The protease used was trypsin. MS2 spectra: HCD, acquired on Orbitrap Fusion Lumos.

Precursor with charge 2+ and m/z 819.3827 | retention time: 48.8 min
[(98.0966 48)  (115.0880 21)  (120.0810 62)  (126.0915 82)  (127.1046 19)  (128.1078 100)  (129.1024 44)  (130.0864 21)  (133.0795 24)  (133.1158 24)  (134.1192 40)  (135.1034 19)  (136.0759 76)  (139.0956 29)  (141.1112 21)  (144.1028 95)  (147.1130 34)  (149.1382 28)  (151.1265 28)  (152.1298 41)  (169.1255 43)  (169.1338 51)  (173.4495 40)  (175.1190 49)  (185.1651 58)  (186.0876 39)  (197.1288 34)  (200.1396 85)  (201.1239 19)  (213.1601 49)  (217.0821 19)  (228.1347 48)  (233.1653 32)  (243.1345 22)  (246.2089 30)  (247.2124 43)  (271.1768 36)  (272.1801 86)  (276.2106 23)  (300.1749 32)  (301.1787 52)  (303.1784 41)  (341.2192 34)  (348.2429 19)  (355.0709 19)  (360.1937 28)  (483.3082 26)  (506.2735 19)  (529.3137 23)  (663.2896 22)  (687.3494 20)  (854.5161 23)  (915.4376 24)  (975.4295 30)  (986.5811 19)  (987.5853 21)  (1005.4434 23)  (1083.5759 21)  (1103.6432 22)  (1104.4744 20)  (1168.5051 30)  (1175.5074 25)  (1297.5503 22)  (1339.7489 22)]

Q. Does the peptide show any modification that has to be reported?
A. No, there is none to report.

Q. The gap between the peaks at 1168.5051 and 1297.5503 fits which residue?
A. Gap of 129.0452 observed, consistent with residue mass 129.0426 for glutamate (E).

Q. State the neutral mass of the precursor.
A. First m/z − 1.00728, then × 2: 1636.751 Da.

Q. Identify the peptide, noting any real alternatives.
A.
  NLLEYDQVMNDQR (0.99)

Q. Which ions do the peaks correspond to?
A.
136.0759	immonium Y
175.1190	y1
200.1396	a2
228.1347	b2
303.1784	y2
341.2192	b3
663.2896	y5
1005.4434	y8
1168.5051	y9
1297.5503	y10